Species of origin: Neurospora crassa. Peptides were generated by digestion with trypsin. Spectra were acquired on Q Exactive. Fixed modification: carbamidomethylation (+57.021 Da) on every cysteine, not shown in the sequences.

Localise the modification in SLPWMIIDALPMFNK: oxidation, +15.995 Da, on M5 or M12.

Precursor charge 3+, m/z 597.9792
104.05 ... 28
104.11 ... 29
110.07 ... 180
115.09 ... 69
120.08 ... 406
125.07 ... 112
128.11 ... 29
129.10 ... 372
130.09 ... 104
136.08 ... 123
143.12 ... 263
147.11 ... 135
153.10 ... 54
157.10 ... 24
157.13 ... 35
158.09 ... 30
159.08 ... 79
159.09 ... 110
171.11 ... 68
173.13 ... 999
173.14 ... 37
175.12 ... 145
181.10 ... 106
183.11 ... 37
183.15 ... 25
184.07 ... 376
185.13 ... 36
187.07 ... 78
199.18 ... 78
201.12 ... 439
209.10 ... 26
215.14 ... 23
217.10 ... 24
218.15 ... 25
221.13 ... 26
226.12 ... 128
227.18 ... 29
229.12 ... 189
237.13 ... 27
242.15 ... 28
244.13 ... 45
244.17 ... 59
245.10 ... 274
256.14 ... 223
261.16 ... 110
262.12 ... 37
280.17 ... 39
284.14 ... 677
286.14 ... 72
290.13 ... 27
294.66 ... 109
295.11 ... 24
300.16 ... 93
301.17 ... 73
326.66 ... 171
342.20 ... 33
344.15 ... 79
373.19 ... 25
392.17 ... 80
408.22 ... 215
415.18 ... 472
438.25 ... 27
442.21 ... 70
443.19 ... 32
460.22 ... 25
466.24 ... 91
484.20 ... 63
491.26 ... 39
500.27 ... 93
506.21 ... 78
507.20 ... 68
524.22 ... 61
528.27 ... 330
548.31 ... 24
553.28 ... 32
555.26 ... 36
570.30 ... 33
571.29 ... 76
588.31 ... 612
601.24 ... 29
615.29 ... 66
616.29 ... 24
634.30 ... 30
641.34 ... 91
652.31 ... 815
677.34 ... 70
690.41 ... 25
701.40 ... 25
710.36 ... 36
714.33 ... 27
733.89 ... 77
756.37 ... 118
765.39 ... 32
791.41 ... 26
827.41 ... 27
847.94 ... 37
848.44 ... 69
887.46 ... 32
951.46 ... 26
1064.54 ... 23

The modification resides on M12; written in full, SLPWMIIDALPM(+15.99)FNK. Agreement with y5 2+ at 326.66, b5 at 615.29 and y5 at 652.31 is found for M12 but not for M5.

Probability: 99%
Interpreted peaks: imm M (104.05); imm F (120.08); y1-H2O (129.10); y1-NH3 (130.09); y1 (147.11); imm W (159.09); a2 (173.13); b2-H2O (183.11); b2 (201.12); y2-NH3 (244.13); y2 (261.16); b3-H2O (280.17); y5-CH4SO 2+ (294.66); IDA internal (300.16); y5 2+ (326.66); IID internal (342.20); PM(+15.99)F internal (392.17); y3 (408.22); PWM internal (415.18); b4-H2O (466.24); y4-CH4SO (491.26); PM(+15.99)FN internal (506.21); LPWM internal (528.27); y4 (555.26); y5-CH4SO (588.31); b5 (615.29); PWMII internal (641.34); y5 (652.31); y6-CH4SO (701.40); b6-H2O (710.36); PWMIID internal (756.37); y6 (765.39); y8-CH4SO (887.46); y8 (951.46); y9 (1064.54)